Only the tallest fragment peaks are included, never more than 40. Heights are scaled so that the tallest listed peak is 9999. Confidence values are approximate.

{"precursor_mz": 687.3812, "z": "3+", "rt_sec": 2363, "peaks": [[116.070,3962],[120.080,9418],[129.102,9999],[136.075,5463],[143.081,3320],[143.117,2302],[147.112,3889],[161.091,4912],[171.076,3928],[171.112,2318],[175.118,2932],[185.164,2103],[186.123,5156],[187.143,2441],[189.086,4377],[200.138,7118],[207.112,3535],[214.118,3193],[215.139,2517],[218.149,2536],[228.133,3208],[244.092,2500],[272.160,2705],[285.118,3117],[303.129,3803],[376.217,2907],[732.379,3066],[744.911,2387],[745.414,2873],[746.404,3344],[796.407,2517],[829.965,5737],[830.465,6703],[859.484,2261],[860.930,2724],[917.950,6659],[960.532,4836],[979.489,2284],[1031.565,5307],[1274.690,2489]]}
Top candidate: STNVGLTLDKATLEQLGTAK
Estimated probability: 0.99
Mods: none; Monoisotopic mass: 2059.1161 Da; Mass error: +2.8 ppm; Cleavages seen: 12 of 19; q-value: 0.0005; Neutral mass: 2059.122 Da; Specificity: one end was not made by the enzyme; Residues whose order the peaks leave open: S1-T2, G5-L6, T7-L8, D9-K10, E14-L16, G17-T18
Interpreted peaks: y1 = 147.112, y2 = 218.149, y4 = 376.217, y7 = 746.404, y8 = 859.484, y9 = 960.532, y10 = 1031.565, y12 = 1274.690, y14^2 = 744.911, y16^2 = 829.965, b2 = 189.086, b3 = 303.129, y1-18 = 129.102, y2-18 = 200.138, b2-18 = 171.076, b3-18 = 285.118, a2 = 161.091, internal GLT = 272.160, y14^2+i = 745.414, y16^2+i = 830.465

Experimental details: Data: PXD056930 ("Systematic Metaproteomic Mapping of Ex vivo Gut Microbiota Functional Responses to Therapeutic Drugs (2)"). The sample: organism: human gut metagenome; material: feces (ex vivo cultured gut microbiota). The digestion used trypsin. These are HCD spectra acquired on Orbitrap Exploris 480.